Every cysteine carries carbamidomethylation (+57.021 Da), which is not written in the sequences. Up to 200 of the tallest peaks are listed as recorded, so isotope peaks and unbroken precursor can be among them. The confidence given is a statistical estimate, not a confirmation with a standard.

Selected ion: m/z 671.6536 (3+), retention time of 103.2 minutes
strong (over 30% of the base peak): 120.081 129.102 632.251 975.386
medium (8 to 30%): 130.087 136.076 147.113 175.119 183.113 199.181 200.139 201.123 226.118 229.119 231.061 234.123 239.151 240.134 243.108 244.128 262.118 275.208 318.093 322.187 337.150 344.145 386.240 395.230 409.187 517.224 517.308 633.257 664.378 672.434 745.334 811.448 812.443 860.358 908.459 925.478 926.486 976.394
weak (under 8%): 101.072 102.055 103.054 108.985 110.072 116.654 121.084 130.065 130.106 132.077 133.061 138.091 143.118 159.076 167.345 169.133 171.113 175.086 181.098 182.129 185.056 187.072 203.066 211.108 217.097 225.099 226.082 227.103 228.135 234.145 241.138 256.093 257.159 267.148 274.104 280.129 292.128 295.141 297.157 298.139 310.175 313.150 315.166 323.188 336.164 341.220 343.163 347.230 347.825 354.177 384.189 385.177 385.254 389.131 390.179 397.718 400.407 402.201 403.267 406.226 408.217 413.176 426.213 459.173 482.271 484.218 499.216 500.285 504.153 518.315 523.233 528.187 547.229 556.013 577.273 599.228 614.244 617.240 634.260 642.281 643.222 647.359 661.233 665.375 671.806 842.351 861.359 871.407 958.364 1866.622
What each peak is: y(1) +K 147.113, y(2) +K 275.208, y(3) +Q 403.267, y(4) +N 517.308, y(5) +F 664.378, y(6) +F 811.448, y(6)++ 406.226, y(7) +N 925.478, b(2) +KD 244.128, b(3) +A 315.166, b(4) +S 402.201, b(5) +D 517.224, b(6) +D 632.251, b(7) +L 745.334, b(8) +D 860.358, b(9) +D 975.386, y(1)-H2O 129.102, y(1)-NH3 130.087, y(3)-H2O 385.254, y(3)-NH3 386.240, y(4)-NH3 500.285, y(5)-NH3 647.359, y(6)-NH3++ 397.718, y(7)-NH3 908.459, b(2)-H2O 226.118, b(2)-NH3 227.103, b(3)-H2O 297.157, b(3)-NH3 298.139, b(4)-H2O 384.189, b(4)-NH3 385.177, b(5)-H2O 499.216, b(6)-H2O 614.244, b(8)-H2O 842.351, b(9)-NH3 958.364, internal AS 159.076, internal SD-H2O 185.056, internal DA 187.072, internal LN-CO 200.139, internal DL-CO 201.123, internal SD 203.066, internal LN 228.135, internal DL 229.119, internal DD 231.061, internal NF-CO 234.123, internal NQ 243.108, internal DAS-H2O 256.093, internal QK 257.159, internal NF 262.118, internal DAS 274.104, internal SDD 318.093, internal DLN 343.163, internal DDL 344.145, internal DASD 389.131, internal FNQ 390.179, internal NFF 409.187, internal DDLD 459.173, imm. Q 101.072, imm. F 120.081, imm. F isotope 121.084, y(1)-H2O isotope 130.106, y(4) isotope 518.315, b(6) isotope 633.257, b(6) 2nd isotope 634.260, b(8) isotope 861.359, y(7) isotope 926.486, b(9) isotope 976.394
What it could be:
  KDASDDLDDLNFFNQKK (high, 99%)
Modifications: none
Elemental formula: C87H133N23O32
Theoretical neutral mass: 2011.9487 Da
Mass error: -4.8 ppm
Explained intensity: 70%
Precursor neutral mass: 2011.939 Da
Order taken from the database: K1-D2

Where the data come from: Sample species: Homo sapiens. Sample details: material: fibroblast cells; treatment: interleukin 1-beta; extract: nuclear protein fraction; method: data-dependent LC-MS/MS, Q Exactive, label-free. The protease here was trypsin. The fragmentation method was HCD.